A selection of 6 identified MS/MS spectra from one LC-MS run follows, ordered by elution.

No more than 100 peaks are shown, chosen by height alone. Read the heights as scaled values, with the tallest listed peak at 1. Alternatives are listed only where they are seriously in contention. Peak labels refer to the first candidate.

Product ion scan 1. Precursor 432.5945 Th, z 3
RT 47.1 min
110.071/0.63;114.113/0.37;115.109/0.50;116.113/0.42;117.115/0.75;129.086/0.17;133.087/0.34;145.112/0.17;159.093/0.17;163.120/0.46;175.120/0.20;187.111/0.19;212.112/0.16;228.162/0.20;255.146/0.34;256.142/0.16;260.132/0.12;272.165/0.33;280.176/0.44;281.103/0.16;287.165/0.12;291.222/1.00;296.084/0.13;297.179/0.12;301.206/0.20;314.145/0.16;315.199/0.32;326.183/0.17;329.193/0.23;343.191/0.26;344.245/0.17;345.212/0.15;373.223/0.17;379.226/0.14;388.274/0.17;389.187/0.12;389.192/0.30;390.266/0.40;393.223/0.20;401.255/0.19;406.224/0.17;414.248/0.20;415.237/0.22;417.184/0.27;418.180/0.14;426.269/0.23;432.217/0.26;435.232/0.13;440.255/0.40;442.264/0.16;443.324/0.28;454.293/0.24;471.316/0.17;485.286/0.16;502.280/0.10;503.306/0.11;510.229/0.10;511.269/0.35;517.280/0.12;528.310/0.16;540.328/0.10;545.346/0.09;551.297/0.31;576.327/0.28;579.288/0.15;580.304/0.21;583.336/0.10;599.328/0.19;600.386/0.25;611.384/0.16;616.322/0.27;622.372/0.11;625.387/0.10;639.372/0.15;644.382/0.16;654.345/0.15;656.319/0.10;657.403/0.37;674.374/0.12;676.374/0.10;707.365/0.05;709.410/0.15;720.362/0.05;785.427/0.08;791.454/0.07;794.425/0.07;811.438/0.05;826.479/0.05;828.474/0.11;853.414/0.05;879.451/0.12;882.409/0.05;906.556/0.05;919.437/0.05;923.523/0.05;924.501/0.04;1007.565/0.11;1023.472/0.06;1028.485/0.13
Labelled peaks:
175.120  y1 +R
272.165  y2 +P
440.255  y4 +PA
924.501  y8
301.206  b1 +[iTRAQ4plex]-R
471.316  b3 +AV
657.403  b4 +W
393.223  b5²⁺ +Q
255.146  y2-NH3
326.183  y3-NH3
454.293  b3-NH3
639.372  b4-H2O
1007.565  b8-NH3
344.245  a2
443.324  a3
159.093  W immonium
114.113  reporter ion
115.109  reporter ion
116.113  reporter ion
117.115  reporter ion
Interpretation: [iTRAQ4plex]-RAVWQAPAPR
Estimated confidence: 90%
Cleavages seen: 8 of 9; Order not fixed by the main ion series: P7-A8

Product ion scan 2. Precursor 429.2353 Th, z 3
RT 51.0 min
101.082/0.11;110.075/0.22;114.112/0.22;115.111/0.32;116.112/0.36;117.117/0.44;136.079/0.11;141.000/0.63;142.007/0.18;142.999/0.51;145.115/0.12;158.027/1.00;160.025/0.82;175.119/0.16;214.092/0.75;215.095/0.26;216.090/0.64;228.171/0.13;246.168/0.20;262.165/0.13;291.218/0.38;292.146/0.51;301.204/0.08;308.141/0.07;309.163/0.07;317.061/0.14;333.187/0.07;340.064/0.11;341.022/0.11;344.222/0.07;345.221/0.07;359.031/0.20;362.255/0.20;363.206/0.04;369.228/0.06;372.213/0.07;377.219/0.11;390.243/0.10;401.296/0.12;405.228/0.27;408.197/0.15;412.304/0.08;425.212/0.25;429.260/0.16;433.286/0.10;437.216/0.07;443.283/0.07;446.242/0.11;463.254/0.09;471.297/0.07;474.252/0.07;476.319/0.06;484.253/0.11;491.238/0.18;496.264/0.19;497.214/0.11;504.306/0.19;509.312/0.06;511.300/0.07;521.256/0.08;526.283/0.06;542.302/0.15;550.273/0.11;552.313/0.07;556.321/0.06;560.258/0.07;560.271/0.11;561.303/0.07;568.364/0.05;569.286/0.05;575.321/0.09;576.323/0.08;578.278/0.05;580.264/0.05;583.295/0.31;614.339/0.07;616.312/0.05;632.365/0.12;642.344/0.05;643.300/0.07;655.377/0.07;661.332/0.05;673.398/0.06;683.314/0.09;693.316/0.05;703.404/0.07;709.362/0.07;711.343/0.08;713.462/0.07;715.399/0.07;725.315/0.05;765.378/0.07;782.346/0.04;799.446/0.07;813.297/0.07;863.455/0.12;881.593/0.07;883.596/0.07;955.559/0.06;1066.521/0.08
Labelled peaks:
175.119  y1 +R
425.212  y3 +YS
583.295  y5 +SA
711.343  y7 +GA
292.146  b1 +[iTRAQ4plex]-M[Oxidation]
405.228  b2 +I
504.306  b3 +V
632.365  b5 +AG
703.404  b6 +A
408.197  y3-NH3
863.455  y9-H2O
614.339  b5-H2O
136.079  Y immonium
114.112  reporter ion
115.111  reporter ion
116.112  reporter ion
117.117  reporter ion
Interpretation: [iTRAQ4plex]-M[Oxidation]IVAGASAYSR
Estimated confidence: 90%
Cleavages seen: 8 of 10; Order not fixed by the main ion series: S7-A8, Y9-S10

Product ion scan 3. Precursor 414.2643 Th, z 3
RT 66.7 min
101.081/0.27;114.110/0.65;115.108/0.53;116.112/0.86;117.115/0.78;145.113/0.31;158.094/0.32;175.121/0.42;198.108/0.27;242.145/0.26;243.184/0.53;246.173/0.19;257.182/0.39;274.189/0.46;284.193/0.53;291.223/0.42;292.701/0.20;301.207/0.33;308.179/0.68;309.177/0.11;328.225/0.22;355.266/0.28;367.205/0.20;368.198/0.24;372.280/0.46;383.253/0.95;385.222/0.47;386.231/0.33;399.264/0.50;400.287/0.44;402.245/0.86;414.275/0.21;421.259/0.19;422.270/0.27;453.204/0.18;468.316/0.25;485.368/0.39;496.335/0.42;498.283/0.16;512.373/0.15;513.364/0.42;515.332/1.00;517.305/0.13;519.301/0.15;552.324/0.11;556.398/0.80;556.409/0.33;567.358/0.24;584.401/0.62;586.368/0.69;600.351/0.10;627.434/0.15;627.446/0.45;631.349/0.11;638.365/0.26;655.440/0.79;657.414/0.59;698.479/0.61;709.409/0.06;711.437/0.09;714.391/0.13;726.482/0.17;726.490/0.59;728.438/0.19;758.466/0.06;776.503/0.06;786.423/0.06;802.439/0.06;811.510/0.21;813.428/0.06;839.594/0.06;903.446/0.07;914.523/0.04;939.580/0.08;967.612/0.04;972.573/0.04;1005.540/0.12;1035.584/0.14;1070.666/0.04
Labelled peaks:
175.121  y1 +R
274.189  y2 +V
402.245  y3 +Q
515.332  y4 +L
586.368  y5 +A
657.414  y6 +A
728.438  y7 +A
421.259  y8²⁺ +L
301.207  b1 +[iTRAQ4plex]-R
400.287  b2 +V
513.364  b3 +L
257.182  b3²⁺
584.401  b4 +A
292.701  b4²⁺
655.440  b5 +A
328.225  b5²⁺
726.482  b6 +A
967.612  b8 +LQ
158.094  y1-NH3
385.222  y3-NH3
383.253  b2-NH3
496.335  b3-NH3
284.193  b4-NH3²⁺
372.280  a2
485.368  a3
556.409  a4
627.446  a5
698.479  a6
114.110  reporter ion
115.108  reporter ion
116.112  reporter ion
117.115  reporter ion
Interpretation: [iTRAQ4plex]-RVLAAALQVR
Estimated confidence: 99%
Cleavages seen: 9 of 9; Order not fixed by the main ion series: none

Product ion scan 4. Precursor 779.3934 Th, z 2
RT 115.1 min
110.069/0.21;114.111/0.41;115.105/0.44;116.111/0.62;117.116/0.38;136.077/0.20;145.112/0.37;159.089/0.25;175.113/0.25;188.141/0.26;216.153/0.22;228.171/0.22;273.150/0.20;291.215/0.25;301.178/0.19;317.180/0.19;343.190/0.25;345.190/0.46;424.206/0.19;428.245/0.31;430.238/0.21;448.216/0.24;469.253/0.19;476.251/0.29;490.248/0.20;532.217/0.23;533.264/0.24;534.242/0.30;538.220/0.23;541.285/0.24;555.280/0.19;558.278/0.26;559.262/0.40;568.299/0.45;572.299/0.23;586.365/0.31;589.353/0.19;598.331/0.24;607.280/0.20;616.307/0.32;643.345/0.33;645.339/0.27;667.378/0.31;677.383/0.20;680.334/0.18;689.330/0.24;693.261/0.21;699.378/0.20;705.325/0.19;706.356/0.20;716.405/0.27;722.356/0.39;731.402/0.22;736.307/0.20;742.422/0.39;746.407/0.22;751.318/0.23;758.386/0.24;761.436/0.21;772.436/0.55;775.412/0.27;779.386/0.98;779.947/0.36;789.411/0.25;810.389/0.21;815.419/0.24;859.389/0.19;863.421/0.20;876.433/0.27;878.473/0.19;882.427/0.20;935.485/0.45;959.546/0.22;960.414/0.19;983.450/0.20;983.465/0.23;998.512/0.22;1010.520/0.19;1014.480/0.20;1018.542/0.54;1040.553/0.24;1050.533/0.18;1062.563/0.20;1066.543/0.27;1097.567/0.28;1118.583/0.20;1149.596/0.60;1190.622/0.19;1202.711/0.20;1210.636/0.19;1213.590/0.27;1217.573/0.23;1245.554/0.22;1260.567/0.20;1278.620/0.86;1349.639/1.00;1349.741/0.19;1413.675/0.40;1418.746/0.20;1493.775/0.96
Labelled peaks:
586.365  y5
772.436  y6 +W
1066.543  y8 +MY
1213.590  y9 +M[Oxidation]
345.190  b2 +[iTRAQ4plex]-AE
1278.620  y10-CH4SO
559.262  b4-CH4SO
779.386  parent²⁺
136.077  Y immonium
159.089  W immonium
114.111  reporter ion
115.105  reporter ion
116.111  reporter ion
117.116  reporter ion
Interpretation: [iTRAQ4plex]-AEM[Oxidation]MYWQGILR
Estimated confidence: 85%
Alternative assignments: another sequence or form [15%]
Cleavages seen: 4 of 10; Order not fixed by the main ion series: A1-E2, M4-Y5, Q7-R11

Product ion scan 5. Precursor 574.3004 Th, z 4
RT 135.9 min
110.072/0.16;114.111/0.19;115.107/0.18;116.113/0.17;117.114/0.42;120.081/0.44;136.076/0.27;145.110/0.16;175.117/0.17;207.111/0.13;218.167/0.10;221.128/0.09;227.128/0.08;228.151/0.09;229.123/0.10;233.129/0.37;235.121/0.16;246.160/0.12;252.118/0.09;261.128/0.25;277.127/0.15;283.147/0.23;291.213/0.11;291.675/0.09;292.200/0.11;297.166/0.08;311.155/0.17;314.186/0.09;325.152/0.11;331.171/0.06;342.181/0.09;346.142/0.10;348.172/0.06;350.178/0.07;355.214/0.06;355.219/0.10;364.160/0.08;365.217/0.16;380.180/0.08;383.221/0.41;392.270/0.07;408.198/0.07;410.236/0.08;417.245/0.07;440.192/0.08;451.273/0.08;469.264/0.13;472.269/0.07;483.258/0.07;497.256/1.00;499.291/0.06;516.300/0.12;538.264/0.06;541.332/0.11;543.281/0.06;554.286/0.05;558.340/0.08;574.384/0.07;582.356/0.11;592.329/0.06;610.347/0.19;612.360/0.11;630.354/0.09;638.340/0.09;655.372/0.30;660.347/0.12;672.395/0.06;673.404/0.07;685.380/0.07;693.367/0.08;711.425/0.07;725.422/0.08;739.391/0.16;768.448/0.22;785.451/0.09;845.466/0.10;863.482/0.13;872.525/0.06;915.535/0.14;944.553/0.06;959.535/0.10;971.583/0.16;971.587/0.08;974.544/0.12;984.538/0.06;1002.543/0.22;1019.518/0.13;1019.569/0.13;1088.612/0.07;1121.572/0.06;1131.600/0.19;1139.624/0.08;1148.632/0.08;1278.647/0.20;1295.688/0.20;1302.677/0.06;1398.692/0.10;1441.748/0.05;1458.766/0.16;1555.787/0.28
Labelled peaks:
175.117  y1 +R
558.340  y4 +NLR
672.395  y5 +N
1019.569  y8 +SFI
1148.632  y9 +E
1295.688  y10 +F
1458.766  y11 +Y
1555.787  y12 +P
246.160  b1 +[iTRAQ4plex]-T
383.221  b2 +H
497.256  b3 +N
610.347  b4 +L
739.391  b5 +E
541.332  y4-NH3
655.372  y5-NH3
768.448  y6-NH3
915.535  y7-NH3
1002.543  y8-NH3
1131.600  y9-NH3
1278.647  y10-NH3
1441.748  y11-NH3
592.329  b4-H2O
297.166  b4-NH3²⁺
218.167  a1
355.219  a2
469.264  a3
582.356  a4
342.181  INN internal
408.198  PYF internal
110.072  H immonium
120.081  F immonium
136.076  Y immonium
145.110  cleaved tag
114.111  reporter ion
115.107  reporter ion
116.113  reporter ion
117.114  reporter ion
Interpretation: [iTRAQ4plex]-THNLEPYFESFINNLRR
Estimated confidence: 99%
Cleavages seen: 12 of 16; Order not fixed by the main ion series: S10-I12, N14-R16

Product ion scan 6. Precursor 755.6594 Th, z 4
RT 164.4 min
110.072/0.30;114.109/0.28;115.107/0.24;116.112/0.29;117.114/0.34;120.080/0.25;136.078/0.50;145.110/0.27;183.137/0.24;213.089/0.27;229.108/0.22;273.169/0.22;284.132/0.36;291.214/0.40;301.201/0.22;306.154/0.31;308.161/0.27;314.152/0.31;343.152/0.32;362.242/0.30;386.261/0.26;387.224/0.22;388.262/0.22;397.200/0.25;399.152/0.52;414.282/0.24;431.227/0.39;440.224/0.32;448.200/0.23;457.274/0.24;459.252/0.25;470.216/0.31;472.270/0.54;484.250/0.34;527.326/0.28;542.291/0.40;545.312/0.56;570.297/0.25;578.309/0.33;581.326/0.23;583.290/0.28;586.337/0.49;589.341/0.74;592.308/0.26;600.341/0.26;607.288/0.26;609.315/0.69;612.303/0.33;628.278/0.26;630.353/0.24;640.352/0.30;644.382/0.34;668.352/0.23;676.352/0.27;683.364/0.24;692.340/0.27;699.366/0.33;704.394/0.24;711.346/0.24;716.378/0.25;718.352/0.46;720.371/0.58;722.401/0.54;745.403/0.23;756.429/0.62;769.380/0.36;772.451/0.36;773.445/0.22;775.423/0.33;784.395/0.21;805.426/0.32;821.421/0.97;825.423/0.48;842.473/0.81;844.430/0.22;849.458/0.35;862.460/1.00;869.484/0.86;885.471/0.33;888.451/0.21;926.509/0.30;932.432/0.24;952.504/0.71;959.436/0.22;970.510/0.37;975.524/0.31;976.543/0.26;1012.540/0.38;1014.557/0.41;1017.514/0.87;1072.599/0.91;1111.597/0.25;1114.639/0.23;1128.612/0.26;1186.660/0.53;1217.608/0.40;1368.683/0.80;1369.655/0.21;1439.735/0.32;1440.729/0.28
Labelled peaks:
306.154  y2 +MR
589.341  y5 +LAV
775.423  y7 +AD
862.460  y8 +S
975.524  y9 +L
1072.599  y10 +P
273.169  b1 +[iTRAQ4plex]-Q
472.270  b3 +AQ
609.315  b4 +H
722.401  b5 +L
869.484  b6 +F
970.510  b7 +T
1368.683  b11
1439.735  b12 +A
720.371  b12²⁺
844.430  y8-H2O
592.308  b4-NH3
704.394  b5-H2O
952.504  b7-H2O
583.290  b9-NH3²⁺
711.346  b12-H2O²⁺
399.152  PDAD internal
110.072  H immonium
120.080  F immonium
145.110  cleaved tag
114.109  reporter ion
115.107  reporter ion
116.112  reporter ion
117.114  reporter ion
1440.729  b12 13C
Interpretation: [iTRAQ4plex]-QAQHLFTPDADAPALLNPLSADLAVMR
Estimated confidence: 99%
Cleavages seen: 14 of 26; Order not fixed by the main ion series: A2-Q3, P8-D11, P13-N17, A21-D22, L23-V25, M26-R27

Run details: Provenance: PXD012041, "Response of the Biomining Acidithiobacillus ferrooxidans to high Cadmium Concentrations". This sample is of Acidithiobacillus ferrooxidans ATCC 53993 origin. Recorded for this sample: strain: ATCC 53993; material: cells; itraq mix: control (114), adapted to 100 mM CdSO4 (115), 60 min shock in 75 mM CdSO4 (116). Enzyme used for proteolysis: trypsin. The measurements were made on TripleTOF 5600.